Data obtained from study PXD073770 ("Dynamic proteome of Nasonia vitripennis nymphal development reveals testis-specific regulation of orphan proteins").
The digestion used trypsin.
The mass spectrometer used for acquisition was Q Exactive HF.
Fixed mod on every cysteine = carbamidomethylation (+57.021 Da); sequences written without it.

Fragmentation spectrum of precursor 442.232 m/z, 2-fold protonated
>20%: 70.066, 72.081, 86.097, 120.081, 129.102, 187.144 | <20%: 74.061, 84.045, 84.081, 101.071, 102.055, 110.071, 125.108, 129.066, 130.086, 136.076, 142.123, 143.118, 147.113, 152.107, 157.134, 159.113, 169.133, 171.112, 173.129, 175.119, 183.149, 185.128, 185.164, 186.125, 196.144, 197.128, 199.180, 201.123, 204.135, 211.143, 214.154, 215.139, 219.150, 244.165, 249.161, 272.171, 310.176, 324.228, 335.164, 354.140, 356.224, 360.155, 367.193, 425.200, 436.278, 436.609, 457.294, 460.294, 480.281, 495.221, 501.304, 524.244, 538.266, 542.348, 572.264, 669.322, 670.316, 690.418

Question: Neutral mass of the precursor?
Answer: Taking the proton mass 1.00728 off the m/z and then multiplying by 2 gives 882.449 Da.

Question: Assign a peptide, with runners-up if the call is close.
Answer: LTPFDYK, very high, 99%

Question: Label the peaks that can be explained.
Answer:
Imm-P: 70.066
Imm-T: 74.061
Imm-K-NH3: 84.081
Imm-L/I: 86.097
Imm-F: 120.081
y1-H2O: 129.102
y1-NH3: 130.086
Imm-Y: 136.076
y1: 147.113
a2: 187.144
b2-H2O: 197.128
b2: 215.139
y2: 310.176
y5^2+: 335.164
internal-PFD: 360.155
y3: 425.200
y4: 572.264
y5: 669.322

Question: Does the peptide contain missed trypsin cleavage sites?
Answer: No.